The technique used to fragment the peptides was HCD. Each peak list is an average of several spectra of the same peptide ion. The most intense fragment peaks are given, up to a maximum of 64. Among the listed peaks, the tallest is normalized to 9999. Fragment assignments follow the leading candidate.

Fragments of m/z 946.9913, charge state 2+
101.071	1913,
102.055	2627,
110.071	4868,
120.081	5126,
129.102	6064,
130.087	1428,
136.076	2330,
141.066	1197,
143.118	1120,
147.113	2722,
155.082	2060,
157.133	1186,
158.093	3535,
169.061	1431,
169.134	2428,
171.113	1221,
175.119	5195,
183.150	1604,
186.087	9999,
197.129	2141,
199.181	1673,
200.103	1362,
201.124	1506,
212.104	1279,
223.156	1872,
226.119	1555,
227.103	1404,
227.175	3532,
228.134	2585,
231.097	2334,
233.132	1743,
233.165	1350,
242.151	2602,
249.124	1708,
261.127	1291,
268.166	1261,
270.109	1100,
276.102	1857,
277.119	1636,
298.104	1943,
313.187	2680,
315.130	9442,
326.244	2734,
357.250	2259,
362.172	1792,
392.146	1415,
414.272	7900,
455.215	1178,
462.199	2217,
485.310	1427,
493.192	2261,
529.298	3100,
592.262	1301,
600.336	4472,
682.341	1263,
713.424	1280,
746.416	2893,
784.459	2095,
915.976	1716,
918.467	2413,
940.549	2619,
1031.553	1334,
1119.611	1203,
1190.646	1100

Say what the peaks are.
- 147.11: y1 +K
- 357.25: y3 +PL
- 414.27: y4 +G
- 529.30: y5 +D
- 600.34: y6 +A
- 713.42: y7 +I
- 784.46: y8 +A
- 940.55: y10 +GV
- 1119.61: y11 +Y[Oxidation]
- 1190.65: y12 +A
- 186.09: b2 +NA
- 315.13: b3 +E
- 462.20: b4 +F
- 129.10: y1-H2O
- 130.09: y1-NH3
- 169.06: b2-NH3
- 298.10: b3-NH3
- 158.09: a2
- 143.12: internal VA-CO
- 155.08: internal GP
- 171.11: internal VA
- 200.10: internal QA
- 228.13: internal GVA
- 242.15: internal LQ
- 249.12: internal EF-CO
- 268.17: internal GPL
- 270.11: internal DGP
- 277.12: internal EF
- 313.19: internal LQA
- 101.07: imm. Q
- 102.06: imm. E
- 120.08: imm. F
- 136.08: imm. Y

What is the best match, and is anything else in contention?
NAEFLQAY[Oxidation]GVAIADGPLK
Confidence: 99%
Alternative assignments: none in contention